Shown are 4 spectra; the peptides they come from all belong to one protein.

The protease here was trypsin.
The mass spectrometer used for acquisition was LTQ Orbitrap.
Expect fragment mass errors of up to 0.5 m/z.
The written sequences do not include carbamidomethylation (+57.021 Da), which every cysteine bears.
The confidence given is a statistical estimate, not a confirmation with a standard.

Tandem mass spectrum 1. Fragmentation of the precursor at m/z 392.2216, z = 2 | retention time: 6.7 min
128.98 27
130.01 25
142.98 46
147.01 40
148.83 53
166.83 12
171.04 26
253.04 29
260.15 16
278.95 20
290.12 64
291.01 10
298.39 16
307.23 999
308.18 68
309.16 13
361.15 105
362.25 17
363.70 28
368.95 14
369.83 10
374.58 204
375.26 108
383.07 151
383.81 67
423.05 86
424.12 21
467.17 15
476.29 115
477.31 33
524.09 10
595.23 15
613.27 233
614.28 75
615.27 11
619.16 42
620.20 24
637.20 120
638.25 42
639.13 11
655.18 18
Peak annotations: {"y1 +K": 147.01, "y2 +L": 260.15, "y3 +T": 361.15, "y4 +D": 476.29, "y5 +H": 613.27, "y5^2": 307.23, "y6^2 +L": 363.70, "b2 +GL": 171.04, "b4 +HD": 423.05, "b6 +TL": 637.20, "y1-18": 128.98, "b3-18": 290.12, "b6-18": 619.16, "a2": 142.98, "p-18^2": 383.07, "y3 13C": 362.25, "b4 13C": 424.12, "y4 13C": 477.31, "y5 13C": 614.28, "b6 13C": 638.25}
Peptide: GLHDTLK
Posterior probability: 99%

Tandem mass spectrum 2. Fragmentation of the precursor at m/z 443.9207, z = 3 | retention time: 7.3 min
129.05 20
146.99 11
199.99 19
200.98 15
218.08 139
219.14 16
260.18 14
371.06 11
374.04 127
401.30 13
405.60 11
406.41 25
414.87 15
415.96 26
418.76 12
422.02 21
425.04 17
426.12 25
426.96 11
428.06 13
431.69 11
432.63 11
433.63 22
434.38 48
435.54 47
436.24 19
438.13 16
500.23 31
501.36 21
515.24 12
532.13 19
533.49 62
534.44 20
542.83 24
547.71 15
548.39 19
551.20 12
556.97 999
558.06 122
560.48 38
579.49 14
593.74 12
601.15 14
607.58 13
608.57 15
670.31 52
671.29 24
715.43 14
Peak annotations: {"y2 +AK": 218.08, "y9^2": 415.96, "b4": 500.23, "b6 +GL": 670.31, "b11^2": 556.97, "y1-18": 129.05, "b6 13C": 671.29}
Peptide: TRIEGLKAGADAK
Posterior probability: 99%

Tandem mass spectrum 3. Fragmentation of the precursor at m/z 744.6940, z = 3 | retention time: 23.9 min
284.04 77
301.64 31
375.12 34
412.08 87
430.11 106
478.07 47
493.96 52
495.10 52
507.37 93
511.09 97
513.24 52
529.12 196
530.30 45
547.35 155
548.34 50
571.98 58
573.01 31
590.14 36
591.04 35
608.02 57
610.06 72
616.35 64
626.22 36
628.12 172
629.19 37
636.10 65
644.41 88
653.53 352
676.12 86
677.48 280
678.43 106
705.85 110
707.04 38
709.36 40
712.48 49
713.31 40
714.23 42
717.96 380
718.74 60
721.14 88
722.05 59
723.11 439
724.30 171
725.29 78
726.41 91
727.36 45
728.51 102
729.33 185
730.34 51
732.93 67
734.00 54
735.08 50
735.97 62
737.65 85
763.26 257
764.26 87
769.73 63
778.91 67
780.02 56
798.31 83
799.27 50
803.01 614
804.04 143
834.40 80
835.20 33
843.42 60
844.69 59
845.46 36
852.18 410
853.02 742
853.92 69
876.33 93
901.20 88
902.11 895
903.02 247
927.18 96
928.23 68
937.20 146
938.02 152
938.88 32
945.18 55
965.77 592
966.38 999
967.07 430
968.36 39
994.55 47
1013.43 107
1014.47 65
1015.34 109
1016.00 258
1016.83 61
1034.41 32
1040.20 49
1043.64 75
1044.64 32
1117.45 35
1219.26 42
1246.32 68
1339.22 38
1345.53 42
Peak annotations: {"y3 +EVK": 375.12, "y5 +GD": 547.35, "y6 +E": 676.12, "y7 +S": 763.26, "y8 +I": 876.33, "y9 +H": 1013.43, "y9^2": 507.37, "y11^2 +YE": 653.53, "y12^2 +E": 717.96, "y14^2 +LG": 803.01, "y15^2 +V": 852.18, "y16^2 +V": 902.11, "y17^2 +A": 937.20, "y18^2 +G": 966.38, "y19^2 +V": 1016.00, "y19^3": 677.48, "b5": 430.11, "b6 +V": 529.12, "b7 +V": 628.12, "b9 +LG": 798.31, "b15^2": 778.91, "b20^2": 1043.64, "b3-18": 284.04, "b5-18": 412.08, "b6-18": 511.09, "b14-18^2": 726.41, "b16-18^2": 834.40, "y18^3 or y11-18^2": 644.41, "b6 13C": 530.30, "y5 13C": 548.34, "b7 13C": 629.19, "y7 13C": 764.26, "b9 13C": 799.27, "y9 13C": 1014.47}
Peptide: DSVGAVVLGEYEHISEGDEVK
Posterior probability: 99%

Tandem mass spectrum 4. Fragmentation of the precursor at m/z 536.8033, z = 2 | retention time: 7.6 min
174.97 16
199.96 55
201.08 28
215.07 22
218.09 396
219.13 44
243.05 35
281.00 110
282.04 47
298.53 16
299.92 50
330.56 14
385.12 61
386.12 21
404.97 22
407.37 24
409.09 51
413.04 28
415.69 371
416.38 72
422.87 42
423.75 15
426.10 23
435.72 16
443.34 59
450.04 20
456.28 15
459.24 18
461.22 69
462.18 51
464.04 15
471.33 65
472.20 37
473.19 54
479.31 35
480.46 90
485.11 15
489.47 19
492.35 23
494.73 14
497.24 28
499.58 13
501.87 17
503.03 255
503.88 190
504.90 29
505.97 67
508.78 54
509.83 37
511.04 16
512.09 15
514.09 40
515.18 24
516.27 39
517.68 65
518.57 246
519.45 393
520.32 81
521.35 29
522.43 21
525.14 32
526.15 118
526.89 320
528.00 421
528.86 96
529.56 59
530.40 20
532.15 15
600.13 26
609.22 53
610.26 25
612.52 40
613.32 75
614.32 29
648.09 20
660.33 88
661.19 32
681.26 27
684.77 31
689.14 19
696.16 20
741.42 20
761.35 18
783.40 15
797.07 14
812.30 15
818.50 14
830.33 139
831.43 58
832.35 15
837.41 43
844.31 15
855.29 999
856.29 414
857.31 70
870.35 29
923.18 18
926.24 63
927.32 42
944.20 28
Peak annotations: {"y2 +AK": 218.09, "y5 +GAD": 461.22, "y7 +KA": 660.33, "y9 +GL": 830.33, "y9^2": 415.69, "y10^2 +E": 480.46, "b2 +IE": 243.05, "b3 +G": 299.92, "b4 +L": 413.04, "b9": 855.29, "y6-18": 514.09, "b9-18": 837.41, "a2": 215.07, "a4": 385.12, "p-18^2": 528.00, "y7 13C": 661.19, "y9 13C": 831.43, "b9 13C": 856.29}
Peptide: IEGLKAGADAK
Posterior probability: 99%

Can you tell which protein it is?
ATP synthase subunit alpha (atpA, B2UGV1, Ralstonia pickettii).

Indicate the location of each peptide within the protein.
TRIEGLKAGADAK (14-26), IEGLKAGADAK (16-26), DSVGAVVLGEYEHISEGDEVK (69-89), GLHDTLK (470-476).

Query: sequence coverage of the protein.
Coverage: 41 of 513 residues, 8%.